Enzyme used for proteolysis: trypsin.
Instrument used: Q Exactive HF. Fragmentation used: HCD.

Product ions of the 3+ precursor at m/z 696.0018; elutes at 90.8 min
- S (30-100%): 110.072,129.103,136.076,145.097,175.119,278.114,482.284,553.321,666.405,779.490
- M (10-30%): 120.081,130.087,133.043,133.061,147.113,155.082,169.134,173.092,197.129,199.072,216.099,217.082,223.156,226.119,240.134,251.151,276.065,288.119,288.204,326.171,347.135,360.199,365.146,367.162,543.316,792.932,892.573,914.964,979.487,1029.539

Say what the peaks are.
y_1 (175.119) | y_2 (288.204) | y_4 (482.284) | y_5 (553.321) | y_6 (666.405) | y_7 (779.490) | y_8 (892.573) | b_2 (173.092) | b_3 (288.119) | b_2-H2O (155.082) | a_2 (145.097) | int. SE-H2O (199.072) | int. SE (217.082) | int. HL-CO (223.156) | int. HL (251.151) | int. DC[Carbamidomethyl] (276.065) | immonium H (110.072) | immonium C(cam) (133.043)

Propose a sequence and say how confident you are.
TADC[Carbamidomethyl]ETSEADNILLAGHLR
Estimated confidence: very strong, 99%
Other contenders: none found

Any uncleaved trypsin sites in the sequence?
Missed cleavages: none.

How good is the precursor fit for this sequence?
Calculated m/z 696.0005 implies an error of +1.9 ppm.